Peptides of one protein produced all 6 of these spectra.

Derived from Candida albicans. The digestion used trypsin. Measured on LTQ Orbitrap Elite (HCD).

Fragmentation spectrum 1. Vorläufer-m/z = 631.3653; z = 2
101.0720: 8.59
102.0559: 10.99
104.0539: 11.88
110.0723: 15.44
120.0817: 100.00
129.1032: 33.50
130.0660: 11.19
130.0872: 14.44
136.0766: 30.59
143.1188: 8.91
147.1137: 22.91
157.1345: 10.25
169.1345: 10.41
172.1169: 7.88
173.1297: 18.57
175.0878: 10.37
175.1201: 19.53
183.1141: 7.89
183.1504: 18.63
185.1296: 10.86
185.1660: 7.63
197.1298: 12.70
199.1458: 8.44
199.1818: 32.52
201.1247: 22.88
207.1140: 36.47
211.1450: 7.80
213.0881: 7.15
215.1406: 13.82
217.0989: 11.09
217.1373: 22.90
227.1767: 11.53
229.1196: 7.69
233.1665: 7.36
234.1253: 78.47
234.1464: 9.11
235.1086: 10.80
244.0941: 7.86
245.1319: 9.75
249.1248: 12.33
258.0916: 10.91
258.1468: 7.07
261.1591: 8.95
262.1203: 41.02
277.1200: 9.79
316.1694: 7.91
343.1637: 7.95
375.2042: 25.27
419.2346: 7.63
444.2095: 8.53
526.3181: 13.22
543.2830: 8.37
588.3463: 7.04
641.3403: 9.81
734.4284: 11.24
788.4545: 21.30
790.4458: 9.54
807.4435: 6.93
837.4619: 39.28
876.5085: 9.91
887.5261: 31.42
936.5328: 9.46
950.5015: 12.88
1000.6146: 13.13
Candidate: NFIVSLNEVVK (confidence 0.99)
Explained peaks:
101.0720: 8.59 = ?
102.0559: 10.99 = imm(E)
104.0539: 11.88 = ?
110.0723: 15.44 = ?
120.0817: 100.00 = imm(F)
129.1032: 33.50 = y1-H2O
130.0660: 11.19 = ?
130.0872: 14.44 = y1-NH3
136.0766: 30.59 = ?
143.1188: 8.91 = ?
147.1137: 22.91 = y1
157.1345: 10.25 = ?
169.1345: 10.41 = ?
172.1169: 7.88 = ?
173.1297: 18.57 = ?
175.0878: 10.37 = ?
175.1201: 19.53 = ?
183.1141: 7.89 = ?
183.1504: 18.63 = ?
185.1296: 10.86 = ?
185.1660: 7.63 = ?
197.1298: 12.70 = ?
199.1458: 8.44 = ?
199.1818: 32.52 = ?
201.1247: 22.88 = ?
207.1140: 36.47 = ?
211.1450: 7.80 = ?
213.0881: 7.15 = ?
215.1406: 13.82 = ?
217.0989: 11.09 = ?
217.1373: 22.90 = ?
227.1767: 11.53 = ?
229.1196: 7.69 = ?
233.1665: 7.36 = ?
234.1253: 78.47 = a2
234.1464: 9.11 = ?
235.1086: 10.80 = ?
244.0941: 7.86 = ?
245.1319: 9.75 = ?
249.1248: 12.33 = ?
258.0916: 10.91 = ?
258.1468: 7.07 = ?
261.1591: 8.95 = ?
262.1203: 41.02 = b2
277.1200: 9.79 = ?
316.1694: 7.91 = ?
343.1637: 7.95 = internal-NEV
375.2042: 25.27 = b3
419.2346: 7.63 = ?
444.2095: 8.53 = internal-SLNE
526.3181: 13.22 = ?
543.2830: 8.37 = ?
588.3463: 7.04 = y5
641.3403: 9.81 = ?
734.4284: 11.24 = ?
788.4545: 21.30 = y7
790.4458: 9.54 = ?
807.4435: 6.93 = ?
837.4619: 39.28 = ?
876.5085: 9.91 = ?
887.5261: 31.42 = y8
936.5328: 9.46 = ?
950.5015: 12.88 = ?
1000.6146: 13.13 = y9

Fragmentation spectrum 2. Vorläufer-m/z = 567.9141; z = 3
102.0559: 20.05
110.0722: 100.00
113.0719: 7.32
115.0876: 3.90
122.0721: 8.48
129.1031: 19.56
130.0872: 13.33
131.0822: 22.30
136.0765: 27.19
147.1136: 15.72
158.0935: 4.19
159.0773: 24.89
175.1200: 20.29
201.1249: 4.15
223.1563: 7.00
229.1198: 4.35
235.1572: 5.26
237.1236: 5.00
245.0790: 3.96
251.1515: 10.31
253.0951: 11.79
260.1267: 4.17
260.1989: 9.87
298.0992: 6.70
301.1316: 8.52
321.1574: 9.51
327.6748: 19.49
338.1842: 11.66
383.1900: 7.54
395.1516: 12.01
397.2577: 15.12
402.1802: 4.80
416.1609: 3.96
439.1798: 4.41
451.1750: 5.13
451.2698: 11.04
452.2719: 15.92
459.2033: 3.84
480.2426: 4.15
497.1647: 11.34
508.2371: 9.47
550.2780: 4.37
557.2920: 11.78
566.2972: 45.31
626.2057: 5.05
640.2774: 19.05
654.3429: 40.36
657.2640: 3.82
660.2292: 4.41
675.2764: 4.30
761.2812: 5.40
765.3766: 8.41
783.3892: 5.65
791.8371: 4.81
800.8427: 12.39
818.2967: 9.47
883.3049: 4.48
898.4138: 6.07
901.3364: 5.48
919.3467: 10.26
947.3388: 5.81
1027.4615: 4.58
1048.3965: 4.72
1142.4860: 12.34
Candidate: TGTYHDEDEPC[Carbamidomethyl]HLK (confidence 0.99)
Explained peaks:
102.0559: 20.05 = imm(E)
110.0722: 100.00 = imm(H)
113.0719: 7.32 = ?
115.0876: 3.90 = ?
122.0721: 8.48 = ?
129.1031: 19.56 = y1-H2O
130.0872: 13.33 = y1-NH3
131.0822: 22.30 = a2
136.0765: 27.19 = imm(Y)
147.1136: 15.72 = y1
158.0935: 4.19 = ?
159.0773: 24.89 = b2
175.1200: 20.29 = ?
201.1249: 4.15 = ?
223.1563: 7.00 = internal-HL-CO
229.1198: 4.35 = ?
235.1572: 5.26 = ?
237.1236: 5.00 = ?
245.0790: 3.96 = internal-DE
251.1515: 10.31 = internal-HL
253.0951: 11.79 = internal-HD
260.1267: 4.17 = b3
260.1989: 9.87 = y2
298.0992: 6.70 = internal-C[Carbamidomethyl]H
301.1316: 8.52 = internal-YH
321.1574: 9.51 = ?
327.6748: 19.49 = y5++
338.1842: 11.66 = ?
383.1900: 7.54 = y6-H2O++
395.1516: 12.01 = internal-PC[Carbamidomethyl]H
397.2577: 15.12 = y3
402.1802: 4.80 = internal-TYH
416.1609: 3.96 = internal-YHD
439.1798: 4.41 = ?
451.1750: 5.13 = b8-H2O++
451.2698: 11.04 = ?
452.2719: 15.92 = ?
459.2033: 3.84 = internal-GTYH
480.2426: 4.15 = ?
497.1647: 11.34 = internal-HDED
508.2371: 9.47 = internal-PC[Carbamidomethyl]HL
550.2780: 4.37 = ?
557.2920: 11.78 = y4
566.2972: 45.31 = ?
626.2057: 5.05 = ?
640.2774: 19.05 = y10++
654.3429: 40.36 = y5
657.2640: 3.82 = b6-H2O
660.2292: 4.41 = ?
675.2764: 4.30 = b6
761.2812: 5.40 = ?
765.3766: 8.41 = y6-H2O
783.3892: 5.65 = y6
791.8371: 4.81 = y13-H2O++
800.8427: 12.39 = y13++
818.2967: 9.47 = ?
883.3049: 4.48 = ?
898.4138: 6.07 = y7
901.3364: 5.48 = b8-H2O
919.3467: 10.26 = b8
947.3388: 5.81 = ?
1027.4615: 4.58 = y8
1048.3965: 4.72 = b9
1142.4860: 12.34 = y9

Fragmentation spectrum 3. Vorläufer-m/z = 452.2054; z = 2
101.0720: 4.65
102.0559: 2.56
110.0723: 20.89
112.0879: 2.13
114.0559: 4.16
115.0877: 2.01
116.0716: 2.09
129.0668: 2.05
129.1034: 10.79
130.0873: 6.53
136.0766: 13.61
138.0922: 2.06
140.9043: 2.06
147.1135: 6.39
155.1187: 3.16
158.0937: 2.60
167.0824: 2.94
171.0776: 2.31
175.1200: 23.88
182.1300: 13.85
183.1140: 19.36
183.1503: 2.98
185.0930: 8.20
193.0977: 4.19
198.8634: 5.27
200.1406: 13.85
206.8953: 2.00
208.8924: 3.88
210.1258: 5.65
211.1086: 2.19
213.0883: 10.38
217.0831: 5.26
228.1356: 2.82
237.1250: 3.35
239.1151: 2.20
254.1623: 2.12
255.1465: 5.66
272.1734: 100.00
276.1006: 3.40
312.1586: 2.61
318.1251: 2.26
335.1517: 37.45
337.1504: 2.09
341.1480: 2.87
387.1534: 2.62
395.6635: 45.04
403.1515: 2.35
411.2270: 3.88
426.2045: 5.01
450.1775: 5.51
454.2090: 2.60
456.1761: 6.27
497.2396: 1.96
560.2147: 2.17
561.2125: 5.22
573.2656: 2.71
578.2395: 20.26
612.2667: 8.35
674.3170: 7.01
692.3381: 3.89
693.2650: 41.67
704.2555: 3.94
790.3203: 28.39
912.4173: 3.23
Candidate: IPDQDC[Carbamidomethyl]R (confidence 0.99)
Explained peaks:
101.0720: 4.65 = imm(Q)
102.0559: 2.56 = ?
110.0723: 20.89 = ?
112.0879: 2.13 = imm(R-NH3)
114.0559: 4.16 = ?
115.0877: 2.01 = ?
116.0716: 2.09 = ?
129.0668: 2.05 = ?
129.1034: 10.79 = ?
130.0873: 6.53 = ?
136.0766: 13.61 = ?
138.0922: 2.06 = ?
140.9043: 2.06 = ?
147.1135: 6.39 = ?
155.1187: 3.16 = ?
158.0937: 2.60 = y1-NH3
167.0824: 2.94 = ?
171.0776: 2.31 = ?
175.1200: 23.88 = y1
182.1300: 13.85 = ?
183.1140: 19.36 = ?
183.1503: 2.98 = a2
185.0930: 8.20 = ?
193.0977: 4.19 = ?
198.8634: 5.27 = ?
200.1406: 13.85 = ?
206.8953: 2.00 = ?
208.8924: 3.88 = ?
210.1258: 5.65 = ?
211.1086: 2.19 = ?
213.0883: 10.38 = ?
217.0831: 5.26 = ?
228.1356: 2.82 = ?
237.1250: 3.35 = ?
239.1151: 2.20 = ?
254.1623: 2.12 = ?
255.1465: 5.66 = ?
272.1734: 100.00 = ?
276.1006: 3.40 = ?
312.1586: 2.61 = ?
318.1251: 2.26 = y2-NH3
335.1517: 37.45 = y2
337.1504: 2.09 = ?
341.1480: 2.87 = internal-PDQ
387.1534: 2.62 = y6-NH3++
395.6635: 45.04 = y6++
403.1515: 2.35 = ?
411.2270: 3.88 = ?
426.2045: 5.01 = ?
450.1775: 5.51 = y3
454.2090: 2.60 = ?
456.1761: 6.27 = internal-PDQD
497.2396: 1.96 = ?
560.2147: 2.17 = ?
561.2125: 5.22 = y4-NH3
573.2656: 2.71 = ?
578.2395: 20.26 = y4
612.2667: 8.35 = ?
674.3170: 7.01 = ?
692.3381: 3.89 = ?
693.2650: 41.67 = y5
704.2555: 3.94 = ?
790.3203: 28.39 = y6
912.4173: 3.23 = ?

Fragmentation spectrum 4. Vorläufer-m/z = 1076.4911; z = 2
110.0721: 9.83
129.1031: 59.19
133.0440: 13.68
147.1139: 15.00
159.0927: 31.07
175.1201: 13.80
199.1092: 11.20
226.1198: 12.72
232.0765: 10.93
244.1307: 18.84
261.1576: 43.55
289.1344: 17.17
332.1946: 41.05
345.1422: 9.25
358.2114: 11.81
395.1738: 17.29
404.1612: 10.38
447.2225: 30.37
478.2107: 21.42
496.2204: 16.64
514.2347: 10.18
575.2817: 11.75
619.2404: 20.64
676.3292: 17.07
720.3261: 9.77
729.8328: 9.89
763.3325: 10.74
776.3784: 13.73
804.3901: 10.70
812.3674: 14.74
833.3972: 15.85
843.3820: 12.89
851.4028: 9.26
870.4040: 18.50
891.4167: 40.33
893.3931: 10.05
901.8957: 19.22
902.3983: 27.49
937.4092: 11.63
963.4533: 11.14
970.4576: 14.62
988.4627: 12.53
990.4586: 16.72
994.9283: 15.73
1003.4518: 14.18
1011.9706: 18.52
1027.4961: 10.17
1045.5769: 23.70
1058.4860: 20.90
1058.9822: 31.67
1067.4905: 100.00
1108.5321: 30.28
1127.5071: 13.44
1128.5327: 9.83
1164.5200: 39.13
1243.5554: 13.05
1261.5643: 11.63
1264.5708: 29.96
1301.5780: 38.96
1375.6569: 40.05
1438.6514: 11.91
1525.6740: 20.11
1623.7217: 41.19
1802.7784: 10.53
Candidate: EPWTLSHHGTDSGATQDANK (confidence 0.99)
Explained peaks:
110.0721: 9.83 = imm(H)
129.1031: 59.19 = y1-H2O
133.0440: 13.68 = ?
147.1139: 15.00 = y1
159.0927: 31.07 = imm(W)
175.1201: 13.80 = ?
199.1092: 11.20 = a2
226.1198: 12.72 = ?
232.0765: 10.93 = ?
244.1307: 18.84 = y2-NH3
261.1576: 43.55 = y2
289.1344: 17.17 = ?
332.1946: 41.05 = y3
345.1422: 9.25 = internal-TQD
358.2114: 11.81 = ?
395.1738: 17.29 = b3-H2O
404.1612: 10.38 = ?
447.2225: 30.37 = y4
478.2107: 21.42 = ?
496.2204: 16.64 = b4-H2O
514.2347: 10.18 = b4
575.2817: 11.75 = y5
619.2404: 20.64 = ?
676.3292: 17.07 = y6
720.3261: 9.77 = ?
729.8328: 9.89 = b14-H2O++
763.3325: 10.74 = y15++
776.3784: 13.73 = ?
804.3901: 10.70 = y8
812.3674: 14.74 = ?
833.3972: 15.85 = b7-H2O
843.3820: 12.89 = ?
851.4028: 9.26 = b7
870.4040: 18.50 = y17++
891.4167: 40.33 = y9
893.3931: 10.05 = ?
901.8957: 19.22 = b17-H2O++
902.3983: 27.49 = b17-NH3++
937.4092: 11.63 = b18-H2O++
963.4533: 11.14 = y18++
970.4576: 14.62 = b8-H2O
988.4627: 12.53 = b8
990.4586: 16.72 = ?
994.9283: 15.73 = b19-NH3++
1003.4518: 14.18 = b19++
1011.9706: 18.52 = y19++
1027.4961: 10.17 = ?
1045.5769: 23.70 = ?
1058.4860: 20.90 = ?
1058.9822: 31.67 = ?
1067.4905: 100.00 = p-H2O++
1108.5321: 30.28 = ?
1127.5071: 13.44 = ?
1128.5327: 9.83 = b10-H2O
1164.5200: 39.13 = y12
1243.5554: 13.05 = b11-H2O
1261.5643: 11.63 = b11
1264.5708: 29.96 = ?
1301.5780: 38.96 = y13
1375.6569: 40.05 = ?
1438.6514: 11.91 = y14
1525.6740: 20.11 = y15
1623.7217: 41.19 = ?
1802.7784: 10.53 = b17-H2O

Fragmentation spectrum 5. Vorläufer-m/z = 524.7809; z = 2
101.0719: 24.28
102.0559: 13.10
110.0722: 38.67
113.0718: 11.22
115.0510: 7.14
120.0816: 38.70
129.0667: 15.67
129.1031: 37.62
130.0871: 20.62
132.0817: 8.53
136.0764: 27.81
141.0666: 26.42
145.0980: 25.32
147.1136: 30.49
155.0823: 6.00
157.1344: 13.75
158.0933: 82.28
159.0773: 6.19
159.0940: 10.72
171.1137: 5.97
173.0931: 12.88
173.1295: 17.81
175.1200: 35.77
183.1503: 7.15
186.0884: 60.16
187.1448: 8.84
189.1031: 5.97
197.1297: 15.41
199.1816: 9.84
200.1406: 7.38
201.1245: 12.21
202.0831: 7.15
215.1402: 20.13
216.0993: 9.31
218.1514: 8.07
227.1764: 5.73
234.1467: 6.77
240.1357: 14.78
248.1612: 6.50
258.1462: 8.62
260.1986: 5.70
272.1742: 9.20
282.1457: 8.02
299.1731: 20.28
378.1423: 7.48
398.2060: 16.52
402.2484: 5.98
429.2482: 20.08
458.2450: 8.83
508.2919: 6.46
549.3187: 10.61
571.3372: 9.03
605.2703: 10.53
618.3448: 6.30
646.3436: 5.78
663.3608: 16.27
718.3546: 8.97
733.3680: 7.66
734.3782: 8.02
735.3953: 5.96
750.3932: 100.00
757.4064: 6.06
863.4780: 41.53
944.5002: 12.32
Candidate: NAISNFNLR (confidence 0.99)
Explained peaks:
101.0719: 24.28 = ?
102.0559: 13.10 = ?
110.0722: 38.67 = ?
113.0718: 11.22 = ?
115.0510: 7.14 = ?
120.0816: 38.70 = imm(F)
129.0667: 15.67 = ?
129.1031: 37.62 = ?
130.0871: 20.62 = ?
132.0817: 8.53 = ?
136.0764: 27.81 = ?
141.0666: 26.42 = ?
145.0980: 25.32 = ?
147.1136: 30.49 = ?
155.0823: 6.00 = ?
157.1344: 13.75 = ?
158.0933: 82.28 = a2
159.0773: 6.19 = ?
159.0940: 10.72 = ?
171.1137: 5.97 = ?
173.0931: 12.88 = ?
173.1295: 17.81 = ?
175.1200: 35.77 = y1
183.1503: 7.15 = ?
186.0884: 60.16 = b2
187.1448: 8.84 = ?
189.1031: 5.97 = ?
197.1297: 15.41 = ?
199.1816: 9.84 = ?
200.1406: 7.38 = ?
201.1245: 12.21 = ?
202.0831: 7.15 = ?
215.1402: 20.13 = ?
216.0993: 9.31 = ?
218.1514: 8.07 = ?
227.1764: 5.73 = ?
234.1467: 6.77 = ?
240.1357: 14.78 = ?
248.1612: 6.50 = ?
258.1462: 8.62 = ?
260.1986: 5.70 = ?
272.1742: 9.20 = ?
282.1457: 8.02 = b3-NH3
299.1731: 20.28 = b3
378.1423: 7.48 = ?
398.2060: 16.52 = ?
402.2484: 5.98 = y3
429.2482: 20.08 = ?
458.2450: 8.83 = ?
508.2919: 6.46 = ?
549.3187: 10.61 = y4
571.3372: 9.03 = ?
605.2703: 10.53 = ?
618.3448: 6.30 = ?
646.3436: 5.78 = ?
663.3608: 16.27 = y5
718.3546: 8.97 = ?
733.3680: 7.66 = y6-NH3
734.3782: 8.02 = ?
735.3953: 5.96 = ?
750.3932: 100.00 = y6
757.4064: 6.06 = ?
863.4780: 41.53 = y7
944.5002: 12.32 = ?

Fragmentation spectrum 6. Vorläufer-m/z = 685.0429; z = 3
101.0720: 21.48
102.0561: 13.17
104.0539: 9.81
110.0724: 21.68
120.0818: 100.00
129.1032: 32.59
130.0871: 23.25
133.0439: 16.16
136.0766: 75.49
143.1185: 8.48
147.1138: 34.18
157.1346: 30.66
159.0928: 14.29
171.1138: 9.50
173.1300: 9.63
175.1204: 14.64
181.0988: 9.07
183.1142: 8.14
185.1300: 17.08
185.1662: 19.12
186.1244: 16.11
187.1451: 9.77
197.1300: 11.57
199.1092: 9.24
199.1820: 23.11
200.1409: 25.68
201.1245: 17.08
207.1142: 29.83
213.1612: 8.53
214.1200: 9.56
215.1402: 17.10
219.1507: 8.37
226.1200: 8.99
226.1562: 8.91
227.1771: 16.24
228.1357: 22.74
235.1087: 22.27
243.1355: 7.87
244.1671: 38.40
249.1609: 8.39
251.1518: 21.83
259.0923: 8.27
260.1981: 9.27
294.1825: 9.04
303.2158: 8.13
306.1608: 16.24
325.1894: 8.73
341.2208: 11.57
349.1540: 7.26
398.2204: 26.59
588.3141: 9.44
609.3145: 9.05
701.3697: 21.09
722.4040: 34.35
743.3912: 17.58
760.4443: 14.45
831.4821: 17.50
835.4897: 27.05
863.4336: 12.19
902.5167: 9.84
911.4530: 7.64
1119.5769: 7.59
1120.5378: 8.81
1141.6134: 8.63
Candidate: LHFPGGILVGC[Carbamidomethyl]AAGFVNVPK (confidence 0.99)
Explained peaks:
101.0720: 21.48 = ?
102.0561: 13.17 = ?
104.0539: 9.81 = ?
110.0724: 21.68 = imm(H)
120.0818: 100.00 = imm(F)
129.1032: 32.59 = y1-H2O
130.0871: 23.25 = y1-NH3
133.0439: 16.16 = imm(C(cam))
136.0766: 75.49 = ?
143.1185: 8.48 = ?
147.1138: 34.18 = y1
157.1346: 30.66 = ?
159.0928: 14.29 = ?
171.1138: 9.50 = ?
173.1300: 9.63 = ?
175.1204: 14.64 = ?
181.0988: 9.07 = ?
183.1142: 8.14 = ?
185.1300: 17.08 = ?
185.1662: 19.12 = ?
186.1244: 16.11 = ?
187.1451: 9.77 = ?
197.1300: 11.57 = ?
199.1092: 9.24 = ?
199.1820: 23.11 = ?
200.1409: 25.68 = ?
201.1245: 17.08 = ?
207.1142: 29.83 = ?
213.1612: 8.53 = ?
214.1200: 9.56 = ?
215.1402: 17.10 = ?
219.1507: 8.37 = ?
226.1200: 8.99 = ?
226.1562: 8.91 = y2-H2O
227.1771: 16.24 = ?
228.1357: 22.74 = internal-GGI
235.1087: 22.27 = ?
243.1355: 7.87 = ?
244.1671: 38.40 = y2
249.1609: 8.39 = ?
251.1518: 21.83 = b2
259.0923: 8.27 = ?
260.1981: 9.27 = ?
294.1825: 9.04 = ?
303.2158: 8.13 = ?
306.1608: 16.24 = ?
325.1894: 8.73 = internal-PGGI
341.2208: 11.57 = internal-GGIL
349.1540: 7.26 = ?
398.2204: 26.59 = b3
588.3141: 9.44 = ?
609.3145: 9.05 = b6
701.3697: 21.09 = ?
722.4040: 34.35 = b7
743.3912: 17.58 = ?
760.4443: 14.45 = y7
831.4821: 17.50 = y8
835.4897: 27.05 = b8
863.4336: 12.19 = ?
902.5167: 9.84 = y9
911.4530: 7.64 = ?
1119.5769: 7.59 = y11
1120.5378: 8.81 = ?
1141.6134: 8.63 = ?

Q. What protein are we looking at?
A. Electron transfer flavoprotein-ubiquinone oxidoreductase (CAALFM_C501960CA, A0A1D8PNB3).

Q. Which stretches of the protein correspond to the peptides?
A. NFIVSLNEVVK (171-181), NAISNFNLR (256-264), LHFPGGILVGCAAGFVNVPK (376-395), EPWTLSHHGTDSGATQDANK (489-508), TGTYHDEDEPCHLK (532-545), IPDQDCR (546-552).

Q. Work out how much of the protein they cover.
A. They cover 81 of 627 residues (13%).